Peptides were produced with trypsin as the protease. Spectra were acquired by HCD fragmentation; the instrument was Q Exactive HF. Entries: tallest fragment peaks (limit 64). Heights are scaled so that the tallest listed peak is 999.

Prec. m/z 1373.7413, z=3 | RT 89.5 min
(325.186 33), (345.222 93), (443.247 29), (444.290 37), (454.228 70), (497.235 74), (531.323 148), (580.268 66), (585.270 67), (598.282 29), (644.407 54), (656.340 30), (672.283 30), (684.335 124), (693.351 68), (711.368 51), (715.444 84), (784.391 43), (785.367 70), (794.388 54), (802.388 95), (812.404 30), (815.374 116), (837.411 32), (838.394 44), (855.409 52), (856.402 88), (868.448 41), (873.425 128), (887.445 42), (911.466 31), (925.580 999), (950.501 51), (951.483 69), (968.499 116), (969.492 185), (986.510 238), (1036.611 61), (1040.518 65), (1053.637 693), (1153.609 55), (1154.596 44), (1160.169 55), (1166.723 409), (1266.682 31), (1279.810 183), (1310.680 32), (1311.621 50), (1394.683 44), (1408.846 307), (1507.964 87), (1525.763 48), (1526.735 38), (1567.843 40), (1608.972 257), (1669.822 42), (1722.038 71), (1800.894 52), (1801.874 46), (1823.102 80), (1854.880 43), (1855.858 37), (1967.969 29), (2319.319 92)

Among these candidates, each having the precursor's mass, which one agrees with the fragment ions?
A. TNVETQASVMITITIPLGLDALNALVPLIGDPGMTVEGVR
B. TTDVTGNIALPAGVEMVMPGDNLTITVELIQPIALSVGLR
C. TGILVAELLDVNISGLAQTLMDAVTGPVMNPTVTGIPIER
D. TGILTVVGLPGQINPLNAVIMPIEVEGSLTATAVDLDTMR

B - TTDVTGNIALPAGVEMVMPGDNLTITVELIQPIALSVGLR.

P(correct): 0.99
Assignments: y3 at 345.222 | y4 at 444.290 | y5 at 531.323 | y6 at 644.407 | y7 at 715.444 | y9 at 925.580 | y10 at 1053.637 | y11 at 1166.723 | y12 at 1279.810 | y13 at 1408.846 | y15 at 1608.972 | y16 at 1722.038 | y17 at 1823.102 | y22 at 2319.319 | y22^2 at 1160.169 | b8 at 802.388 | b9 at 873.425 | b10 at 986.510 | b12 at 1154.596 | b14 at 1310.680 | b17 at 1669.822 | b18 at 1800.894 | y10-NH3 at 1036.611 | b7-NH3 at 672.283 | b8-H2O at 784.391 | b8-NH3 at 785.367 | b9-H2O at 855.409 | b9-NH3 at 856.402 | b10-H2O at 968.499 | b10-NH3 at 969.492 | int(PAGV) at 325.186 | int(ITVE) at 443.247 | int(PAGVE) at 454.228 | int(PGDNL) at 497.235 | int(PAGVEM) at 585.270 | int(PGDNLT) at 598.282